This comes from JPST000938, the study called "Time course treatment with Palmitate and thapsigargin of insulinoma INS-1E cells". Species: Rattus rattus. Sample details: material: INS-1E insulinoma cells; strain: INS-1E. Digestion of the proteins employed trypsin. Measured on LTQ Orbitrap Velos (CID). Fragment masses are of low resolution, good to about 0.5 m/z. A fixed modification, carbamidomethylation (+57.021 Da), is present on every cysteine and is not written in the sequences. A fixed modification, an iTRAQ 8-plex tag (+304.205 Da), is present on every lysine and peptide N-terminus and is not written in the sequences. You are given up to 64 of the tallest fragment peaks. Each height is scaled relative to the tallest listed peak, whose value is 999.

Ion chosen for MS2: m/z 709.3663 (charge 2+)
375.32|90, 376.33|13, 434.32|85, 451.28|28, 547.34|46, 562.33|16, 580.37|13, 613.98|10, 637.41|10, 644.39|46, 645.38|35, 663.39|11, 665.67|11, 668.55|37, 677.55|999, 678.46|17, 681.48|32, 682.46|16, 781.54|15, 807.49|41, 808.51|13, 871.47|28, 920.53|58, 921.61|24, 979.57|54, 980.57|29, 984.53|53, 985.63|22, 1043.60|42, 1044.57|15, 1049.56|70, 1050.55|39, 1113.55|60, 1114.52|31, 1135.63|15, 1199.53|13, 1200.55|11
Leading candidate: ELYAM[Oxidation]DISR
Certainty: 90%
Competing matches: -
Molecular formula: C54[13C]7H100N15[15N]O20S | Calculated mass: 1416.7226 Da | Precursor mass error: -3.2 ppm | Matched intensity: 19%
Fragment annotation:
mz,ion
375.32,y3
376.33,y3 iso1
434.32,b1
547.34,b2
781.54,b4
871.47,y7
984.53,y8
985.63,y8 iso1
1043.60,b6
1044.57,b6 iso1